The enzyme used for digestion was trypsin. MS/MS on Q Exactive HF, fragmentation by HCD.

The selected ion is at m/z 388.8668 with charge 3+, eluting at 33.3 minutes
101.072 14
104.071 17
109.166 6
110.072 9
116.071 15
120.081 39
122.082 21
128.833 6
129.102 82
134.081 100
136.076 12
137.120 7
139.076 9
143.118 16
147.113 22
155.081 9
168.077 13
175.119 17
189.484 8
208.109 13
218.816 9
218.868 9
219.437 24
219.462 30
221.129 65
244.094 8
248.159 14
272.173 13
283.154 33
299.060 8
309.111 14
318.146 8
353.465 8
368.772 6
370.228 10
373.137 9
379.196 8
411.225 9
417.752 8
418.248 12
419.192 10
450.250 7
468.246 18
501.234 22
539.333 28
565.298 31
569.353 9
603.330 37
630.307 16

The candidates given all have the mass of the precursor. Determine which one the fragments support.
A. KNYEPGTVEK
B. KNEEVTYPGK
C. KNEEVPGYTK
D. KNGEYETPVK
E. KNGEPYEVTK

Candidate C.

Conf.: very strong
What each peak is: y2-NH3^2+ at 116.071; y1-H2O at 129.102; Imm-Y at 136.076; y1 at 147.113; y2 at 248.159; y5^2+ at 283.154; y3 at 411.225; y4 at 468.246; b4 at 501.234; y5 at 565.298